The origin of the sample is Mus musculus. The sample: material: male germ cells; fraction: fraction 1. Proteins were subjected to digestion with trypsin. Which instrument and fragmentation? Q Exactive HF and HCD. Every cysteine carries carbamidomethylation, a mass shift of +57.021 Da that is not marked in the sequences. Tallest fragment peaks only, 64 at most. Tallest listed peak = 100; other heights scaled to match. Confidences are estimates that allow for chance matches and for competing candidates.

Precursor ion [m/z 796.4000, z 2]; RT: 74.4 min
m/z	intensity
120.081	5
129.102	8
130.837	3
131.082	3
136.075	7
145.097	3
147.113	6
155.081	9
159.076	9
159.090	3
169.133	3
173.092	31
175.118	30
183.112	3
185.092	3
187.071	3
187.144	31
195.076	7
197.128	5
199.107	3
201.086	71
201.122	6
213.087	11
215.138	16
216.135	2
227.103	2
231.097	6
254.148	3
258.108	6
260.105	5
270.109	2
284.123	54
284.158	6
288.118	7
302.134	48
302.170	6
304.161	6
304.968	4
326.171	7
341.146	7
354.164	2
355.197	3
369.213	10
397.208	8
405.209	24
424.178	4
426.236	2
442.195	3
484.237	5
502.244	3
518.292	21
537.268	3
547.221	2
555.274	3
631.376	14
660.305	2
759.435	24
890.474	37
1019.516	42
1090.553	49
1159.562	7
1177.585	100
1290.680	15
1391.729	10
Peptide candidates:
1) AETLSAEMQILTER, 99%
Molecular formula: C66H114N18O25S; Share of listed intensity explained: 84%; Bonds covered: 12 of 13; From protein: Hyaluronan mediated motility receptor (Hmmr, Q00547); Neutral mass: 1590.785 Da
Marked peaks: internal-SA-CO 131.082; internal-SA 159.076; a2 173.092; y1 175.118; internal-LS-H2O 183.112; internal-TL-CO 187.144; internal-TL-H2O 197.128; b2 201.086; internal-LS 201.122; internal-ET-H2O 213.087; internal-TL 215.138; internal-ET 231.097; internal-MQ 260.105; internal-SAE-H2O 270.109; b3-H2O 284.123; internal-TLS-H2O 284.158; internal-SAE 288.118; b3 302.134; internal-TLS 302.170; y2 304.161; b4-H2O 397.208; y3 405.209; b5-H2O 484.237; y4 518.292; y9-NH3++ 537.268; b6-H2O 555.274; y5 631.376; y6 759.435; y7 890.474; y8 1019.516; y9 1090.553; y10 1177.585; y11 1290.680; y12 1391.729